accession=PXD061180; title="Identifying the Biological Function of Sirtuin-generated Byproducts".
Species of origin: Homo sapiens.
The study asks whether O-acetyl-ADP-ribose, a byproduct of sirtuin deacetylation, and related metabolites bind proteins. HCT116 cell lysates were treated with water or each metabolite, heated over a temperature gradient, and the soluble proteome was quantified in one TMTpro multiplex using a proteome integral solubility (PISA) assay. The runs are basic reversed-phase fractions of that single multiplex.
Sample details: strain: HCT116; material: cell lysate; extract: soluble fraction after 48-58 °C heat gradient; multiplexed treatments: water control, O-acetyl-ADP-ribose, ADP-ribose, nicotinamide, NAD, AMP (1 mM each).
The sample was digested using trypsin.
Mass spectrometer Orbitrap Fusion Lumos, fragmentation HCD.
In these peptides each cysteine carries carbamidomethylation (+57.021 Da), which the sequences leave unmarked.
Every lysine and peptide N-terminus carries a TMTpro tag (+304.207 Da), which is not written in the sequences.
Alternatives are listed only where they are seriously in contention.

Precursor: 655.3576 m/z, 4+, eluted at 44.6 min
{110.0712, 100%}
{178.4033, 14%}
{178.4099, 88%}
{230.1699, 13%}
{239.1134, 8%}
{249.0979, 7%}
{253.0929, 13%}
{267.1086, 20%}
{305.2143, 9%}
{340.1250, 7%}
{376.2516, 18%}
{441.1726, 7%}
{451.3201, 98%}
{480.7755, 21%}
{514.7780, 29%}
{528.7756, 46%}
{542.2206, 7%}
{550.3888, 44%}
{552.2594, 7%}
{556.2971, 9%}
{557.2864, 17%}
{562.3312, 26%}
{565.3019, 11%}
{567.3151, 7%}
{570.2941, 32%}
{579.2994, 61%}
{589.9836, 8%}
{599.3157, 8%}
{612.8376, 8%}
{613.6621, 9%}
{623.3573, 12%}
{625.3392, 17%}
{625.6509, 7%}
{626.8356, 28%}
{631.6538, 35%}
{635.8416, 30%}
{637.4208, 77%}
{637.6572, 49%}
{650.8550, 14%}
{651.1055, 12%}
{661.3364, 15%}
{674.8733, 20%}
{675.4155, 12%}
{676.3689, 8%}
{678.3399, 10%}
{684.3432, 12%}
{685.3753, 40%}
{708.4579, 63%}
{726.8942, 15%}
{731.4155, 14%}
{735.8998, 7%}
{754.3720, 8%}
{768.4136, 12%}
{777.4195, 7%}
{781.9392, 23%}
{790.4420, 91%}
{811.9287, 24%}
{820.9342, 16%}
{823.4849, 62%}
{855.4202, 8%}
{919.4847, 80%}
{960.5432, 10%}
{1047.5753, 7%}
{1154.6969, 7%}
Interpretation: AWLDEHTLVTTSHDASVK
Match probability: 99%
Modifications: only the fixed ones
Chemical formula: C104[13C]14H186N26[15N]4O36
Error: +0.6 ppm
Share of listed intensity explained: 78%
Backbone bonds with an ion: 17 of 17
Protein: WD repeat-containing protein 1 (WDR1, O75083)
Peak labels: immonium H 110.0712, internal HT 239.1134, internal EH-H2O 249.0979, internal HD 253.0929, internal EH 267.1086, whole tag 305.2143, internal SHD 340.1250, b1 376.2516, internal TSHD 441.1726, y1 451.3201, y6++ 480.7755, b6++ 528.7756, y2 550.3888, b2 562.3312, y13+++ 567.3151, b7-H2O++ 570.2941, b7++ 579.2994, b13+++ 599.3157, y9++ 625.3392, b8-H2O++ 626.8356, b8++ 635.8416, y3 637.4208, b14+++ 637.6572, precursor-H2O++++ 650.8550, precursor-NH3++++ 651.1055, b15+++ 661.3364, y10++ 674.8733, b3 675.4155, b9-H2O++ 676.3689, b9++ 685.3753, y4 708.4579, b10-H2O++ 726.8942, y11++ 731.4155, b10++ 735.8998, b11-H2O++ 777.4195, y12++ 781.9392, b4 790.4420, b12-H2O++ 820.9342, y5 823.4849, b5 919.4847, y6 960.5432, y7 1047.5753